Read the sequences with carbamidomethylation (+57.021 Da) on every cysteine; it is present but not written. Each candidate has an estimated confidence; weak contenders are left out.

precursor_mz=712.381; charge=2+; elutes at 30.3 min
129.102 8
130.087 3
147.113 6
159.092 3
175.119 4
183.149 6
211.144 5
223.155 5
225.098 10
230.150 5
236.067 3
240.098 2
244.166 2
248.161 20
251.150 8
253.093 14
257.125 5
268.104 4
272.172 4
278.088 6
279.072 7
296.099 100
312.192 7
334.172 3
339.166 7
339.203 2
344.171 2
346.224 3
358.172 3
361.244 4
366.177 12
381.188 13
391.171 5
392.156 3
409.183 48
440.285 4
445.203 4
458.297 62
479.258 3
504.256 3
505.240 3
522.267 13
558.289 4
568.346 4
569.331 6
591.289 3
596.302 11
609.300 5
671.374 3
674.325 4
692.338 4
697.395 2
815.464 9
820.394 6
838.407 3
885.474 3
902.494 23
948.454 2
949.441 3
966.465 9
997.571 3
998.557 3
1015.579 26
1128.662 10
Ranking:
  (carb)-DHLLSTQQPLTK (prob. 0.99)
PTMs: carbamylation on the N-terminus
Molecular formula: C61H102N18O21
Monoisotopic mass: 1422.7467 Da
Bonds covered: 9 of 11
Source protein: Tyrosine-protein kinase Fes/Fps (FES, P07332)
Residues whose order the peaks leave open: D1-H2, T6-Q7
Assignments:
129.102 8 y1-18
130.087 3 y1-17
147.113 6 y1
159.092 3 ?
175.119 4 ?
183.149 6 int PL-28
211.144 5 int PL
223.155 5 int HL-28
225.098 10 ?
230.150 5 y2-18
236.067 3 ?
240.098 2 ?
244.166 2 ?
248.161 20 y2
251.150 8 int HL
253.093 14 ?
257.125 5 int QQ
268.104 4 a2
272.172 4 ?
278.088 6 b2-18
279.072 7 ?
296.099 100 b2
312.192 7 int PLT
334.172 3 ?
339.166 7 ?
339.203 2 int QPL
344.171 2 ?
346.224 3 ?
358.172 3 int TQQ
361.244 4 y3
366.177 12 ?
381.188 13 a3
391.171 5 b3-18
392.156 3 ?
409.183 48 b3
440.285 4 y4-18
445.203 4 int STQQ
458.297 62 y4
479.258 3 ?
504.256 3 b4-18
505.240 3 ?
522.267 13 b4
558.289 4 ?
568.346 4 y5-18
569.331 6 y5-17
591.289 3 b5-18
596.302 11 ?
609.300 5 b5
671.374 3 ?
674.325 4 ?
692.338 4 b6-18
697.395 2 y6-17
815.464 9 y7
820.394 6 b7-18
838.407 3 b7
885.474 3 y8-17
902.494 23 y8
948.454 2 b8-18
949.441 3 b8-17
966.465 9 b8
997.571 3 y9-18
998.557 3 y9-17
1015.579 26 y9
1128.662 10 y10

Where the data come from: Taxonomy: Homo sapiens. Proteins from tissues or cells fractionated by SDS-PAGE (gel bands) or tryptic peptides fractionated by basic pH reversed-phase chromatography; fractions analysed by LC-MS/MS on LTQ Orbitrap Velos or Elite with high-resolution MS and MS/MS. Sample details: clinical group: histologically normal; time: adult; material: monocytes; extract: basic reversed-phase peptide fractionation; method: basic reversed-phase fractionation, LTQ Orbitrap Elite; fraction: 02. The experiment used HCD for fragmentation.